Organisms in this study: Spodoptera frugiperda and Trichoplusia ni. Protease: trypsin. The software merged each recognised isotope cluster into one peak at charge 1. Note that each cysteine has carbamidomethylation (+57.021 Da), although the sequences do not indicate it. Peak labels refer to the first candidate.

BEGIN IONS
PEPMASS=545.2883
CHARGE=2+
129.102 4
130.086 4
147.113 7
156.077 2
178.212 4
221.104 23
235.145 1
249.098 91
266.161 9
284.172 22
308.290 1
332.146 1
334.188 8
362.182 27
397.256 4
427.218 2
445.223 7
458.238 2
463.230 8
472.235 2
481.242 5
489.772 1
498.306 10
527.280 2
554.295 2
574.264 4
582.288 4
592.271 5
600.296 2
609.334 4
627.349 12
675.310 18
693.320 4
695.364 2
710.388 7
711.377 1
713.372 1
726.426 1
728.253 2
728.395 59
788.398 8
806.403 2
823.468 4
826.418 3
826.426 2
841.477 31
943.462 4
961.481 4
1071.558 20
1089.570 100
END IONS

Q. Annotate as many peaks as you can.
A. 147.113 y1 +K; 284.172 y2 +H; 397.256 y3 +L; 498.306 y4 +T; 627.349 y5 +E; 728.395 y6 +T; 841.477 y7 +I; 489.772 y8++ +H; 249.098 b2 +[Gln->pyro-Glu]-QH; 362.182 b3 +I; 463.230 b4 +T; 592.271 b5 +E; 693.320 b6 +T; 806.403 b7 +L; 943.462 b8 +H; 472.235 b8++; 129.102 y1-H2O; 130.086 y1-NH3; 266.161 y2-H2O; 609.334 y5-H2O; 710.388 y6-H2O; 823.468 y7-H2O; 445.223 b4-H2O; 574.264 b5-H2O; 675.310 b6-H2O; 788.398 b7-H2O; 221.104 a2; 334.188 a3; 1089.570 precursor; 332.146 int(TET); 481.242 int(HITE)

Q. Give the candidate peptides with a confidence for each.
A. [Gln->pyro-Glu]-QHITETLHK, 0.99

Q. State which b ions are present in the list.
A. b2, b3, b4, b5, b6, b7 and b8.